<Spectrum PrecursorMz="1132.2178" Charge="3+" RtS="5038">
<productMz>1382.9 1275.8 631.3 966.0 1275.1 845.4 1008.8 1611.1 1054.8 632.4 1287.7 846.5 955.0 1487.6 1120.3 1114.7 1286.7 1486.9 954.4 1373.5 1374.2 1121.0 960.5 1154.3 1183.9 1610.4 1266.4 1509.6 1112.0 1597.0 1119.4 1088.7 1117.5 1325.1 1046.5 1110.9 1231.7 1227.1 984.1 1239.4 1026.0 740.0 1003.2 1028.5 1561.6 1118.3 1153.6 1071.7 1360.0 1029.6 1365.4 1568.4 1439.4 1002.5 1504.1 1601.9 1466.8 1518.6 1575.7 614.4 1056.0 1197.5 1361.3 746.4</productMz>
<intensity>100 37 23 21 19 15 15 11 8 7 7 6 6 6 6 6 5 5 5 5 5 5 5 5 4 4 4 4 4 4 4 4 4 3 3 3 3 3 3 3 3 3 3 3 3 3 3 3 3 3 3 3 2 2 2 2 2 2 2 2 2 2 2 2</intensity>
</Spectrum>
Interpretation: LQEEMLQREEAESTLQSFRQDVDNASLAR selected as M+1
Estimated probability: 0.75
Other contenders: LQ(deam)EEMLQREEAESTLQSFRQDVDNASLAR, probability 0.05
Source protein: Vimentin (Vim, P20152); Location: 189-217; Taxon: Mus musculus; Observed mass: 3393.632 Da (M+1 peak)
Peak assignments (top candidate): 631.3 (y6 or b5) | 1275.1 (b21++) | 845.4 (y8) | 1008.8 (y26+++) | 1054.8 (y19++) | 846.5 (y8 isotope) | 1286.7 (b10) | 1486.9 (b12) | 960.5 (y9) | 1610.4 (b28++) | 1088.7 (y10) | 1028.5 (b8) | 1153.6 (b19++) | 746.4 (y7)

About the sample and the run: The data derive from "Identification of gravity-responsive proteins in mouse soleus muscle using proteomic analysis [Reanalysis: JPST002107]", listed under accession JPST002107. organism=Mus musculus. Proteins were digested with trypsin. Instrument: LTQ Orbitrap Elite, CID. Fragment masses are of low resolution, good to about 0.5 m/z.